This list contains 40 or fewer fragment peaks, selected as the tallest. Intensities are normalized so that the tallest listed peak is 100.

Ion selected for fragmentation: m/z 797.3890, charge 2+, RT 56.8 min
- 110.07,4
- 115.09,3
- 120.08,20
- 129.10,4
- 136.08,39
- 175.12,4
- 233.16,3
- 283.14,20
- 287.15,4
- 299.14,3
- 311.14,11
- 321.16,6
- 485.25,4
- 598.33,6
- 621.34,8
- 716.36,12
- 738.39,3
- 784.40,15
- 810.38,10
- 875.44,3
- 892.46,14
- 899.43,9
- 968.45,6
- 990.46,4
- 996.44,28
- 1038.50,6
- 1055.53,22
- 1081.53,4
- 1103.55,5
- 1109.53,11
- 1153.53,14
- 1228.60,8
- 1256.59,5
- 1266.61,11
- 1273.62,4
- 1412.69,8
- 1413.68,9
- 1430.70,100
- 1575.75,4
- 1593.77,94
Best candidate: YFIDRDGEIFRY, probability 99%
Modifications: none; Chemical formula: C75H104N18O21; Explained intensity: 85%; Species: Homo sapiens; Observed mass: 1592.763 Da; Order not shown by the fragments: I3-D4, G7-E8
Marked peaks: 120.08 Imm-F, 136.08 Imm-Y, 283.14 a2, 311.14 b2, 321.16 y2-NH3, 485.25 y3, 598.33 y4, 784.40 y6, 810.38 b6, 899.43 y7, 968.45 a8, 996.44 b8, 1038.50 y8-NH3, 1055.53 y8, 1081.53 a9, 1109.53 b9, 1153.53 y9-NH3, 1228.60 a10, 1256.59 b10, 1266.61 y10-NH3, 1412.69 b11, 1413.68 y11-NH3, 1430.70 y11, 1593.77 p

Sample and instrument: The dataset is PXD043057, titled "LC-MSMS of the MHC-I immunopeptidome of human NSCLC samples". Sample species: Homo sapiens. Experimental condition: material: lung tumor tissue; clinical group: non-small cell lung carcinoma; extract: MHC class I immunoprecipitation (W6/32), eluted peptides. Enzyme: none (no digestion step). Instrument | orbitrap.